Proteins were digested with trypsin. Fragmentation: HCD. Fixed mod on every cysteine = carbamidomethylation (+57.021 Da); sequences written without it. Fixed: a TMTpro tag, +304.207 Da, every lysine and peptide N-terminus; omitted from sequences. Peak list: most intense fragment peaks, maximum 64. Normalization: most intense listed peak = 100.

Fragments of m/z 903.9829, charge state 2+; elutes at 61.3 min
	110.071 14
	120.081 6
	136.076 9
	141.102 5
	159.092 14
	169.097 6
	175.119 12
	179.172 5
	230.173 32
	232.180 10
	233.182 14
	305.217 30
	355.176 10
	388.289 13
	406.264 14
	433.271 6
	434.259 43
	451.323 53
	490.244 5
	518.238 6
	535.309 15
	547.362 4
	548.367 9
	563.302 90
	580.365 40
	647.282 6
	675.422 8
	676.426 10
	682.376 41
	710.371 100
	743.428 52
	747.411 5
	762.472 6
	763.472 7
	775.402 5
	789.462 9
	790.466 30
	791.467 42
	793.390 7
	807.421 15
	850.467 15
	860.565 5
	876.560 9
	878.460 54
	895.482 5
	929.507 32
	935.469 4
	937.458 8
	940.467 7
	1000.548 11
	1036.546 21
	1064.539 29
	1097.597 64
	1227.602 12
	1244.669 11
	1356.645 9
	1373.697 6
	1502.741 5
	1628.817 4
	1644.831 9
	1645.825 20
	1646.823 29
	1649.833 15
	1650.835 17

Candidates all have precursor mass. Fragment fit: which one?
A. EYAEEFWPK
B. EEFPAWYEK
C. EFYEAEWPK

It's B: EEFPAWYEK.

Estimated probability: 0.99
Fragment annotation: 120.081 -> immonium F | 136.076 -> immonium Y | 141.102 -> int PA-CO | 159.092 -> immonium W | 169.097 -> int PA | 305.217 -> tag ion | 355.176 -> int PAW | 406.264 -> a1 | 434.259 -> b1 | 451.323 -> y1 | 518.238 -> int PAWY | 535.309 -> a2 | 563.302 -> b2 | 580.365 -> y2 | 647.282 -> int PAWYE | 682.376 -> a3 | 710.371 -> b3 | 743.428 -> y3 | 807.421 -> b4 | 850.467 -> a5 | 878.460 -> b5 | 929.507 -> y4 | 1000.548 -> y5 | 1036.546 -> a6 | 1064.539 -> b6 | 1097.597 -> y6 | 1227.602 -> b7 | 1244.669 -> y7 | 1356.645 -> b8 | 1373.697 -> y8